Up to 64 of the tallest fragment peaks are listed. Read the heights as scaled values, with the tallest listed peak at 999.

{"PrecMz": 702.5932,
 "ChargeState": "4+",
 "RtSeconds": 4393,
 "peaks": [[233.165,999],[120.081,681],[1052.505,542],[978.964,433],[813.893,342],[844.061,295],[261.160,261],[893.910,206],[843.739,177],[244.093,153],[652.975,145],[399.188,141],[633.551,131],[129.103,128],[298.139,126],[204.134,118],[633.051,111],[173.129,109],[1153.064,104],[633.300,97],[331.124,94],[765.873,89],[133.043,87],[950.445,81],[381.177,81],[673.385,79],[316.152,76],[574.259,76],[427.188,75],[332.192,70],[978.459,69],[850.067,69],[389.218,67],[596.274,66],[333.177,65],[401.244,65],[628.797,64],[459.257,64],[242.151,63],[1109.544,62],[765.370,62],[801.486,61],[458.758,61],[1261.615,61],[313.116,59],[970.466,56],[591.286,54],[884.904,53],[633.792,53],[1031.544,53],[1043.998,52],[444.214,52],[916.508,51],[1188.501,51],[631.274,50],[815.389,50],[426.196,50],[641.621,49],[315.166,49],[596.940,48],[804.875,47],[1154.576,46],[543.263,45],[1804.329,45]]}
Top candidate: FIQDSIFGLC[+57.0215]PHMTEDN[+0.9840]KDLIQGK
P(correct): 99%
Competing matches: none
Modifications: carbamidomethylation on C10 and deamidation on N17
Chemical formula: C123H191N31O40S2
Precursor mass error: +4.7 ppm
Backbone bonds with an ion: 16 of 23
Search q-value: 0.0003
Protein match: Protein disulfide-isomerase A3 (Pdia3, P27773)
Residues: 235-258
Fragment matches: y2+ (204.134) | y3+ (332.192) | y6+ (673.385) | y7+ (801.486) | y7++ (401.244) | y8+ (916.508) | y8++ (458.758) | y9+ (1031.544) | y11+ (1261.615) | y13++ (765.370) | y14++ (813.893) | y15++ (893.910) | y15+++ (596.274) | y16++ (950.445) | y17++ (978.964) | y17+++ (652.975) | y18++ (1052.505) | b2+ (261.160) | b3+ (389.218) | b5+ (591.286) | y1-H2O+ (129.103) | y3-NH3+ (315.166) | y14-H2O++ (804.875) | y15-H2O++ (884.904) | y18-NH3++ (1043.998) | b5-NH3+ (574.259) | b14-H2O++ (815.389) | a2+ (233.165) | int. IQ (242.151) | int. QD (244.093) | int. DSI-H2O (298.139) | int. QDS-H2O (313.116) | int. DSI (316.152) | int. QDS (331.124) | imm F (120.081) | imm C(cam) (133.043) | y8++ M+1 (459.257) | y13++ M+1 (765.873)

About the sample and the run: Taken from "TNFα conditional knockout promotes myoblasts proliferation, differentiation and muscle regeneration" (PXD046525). Sample source (organism): Mus musculus. Conditions of this sample: material: primary myoblasts; genotype: floxed control (Tnf flox); time: 2 days differentiation; extract: cytoplasmic protein fraction. Proteolytic enzyme: trypsin. These are HCD spectra acquired on Orbitrap Exploris 480.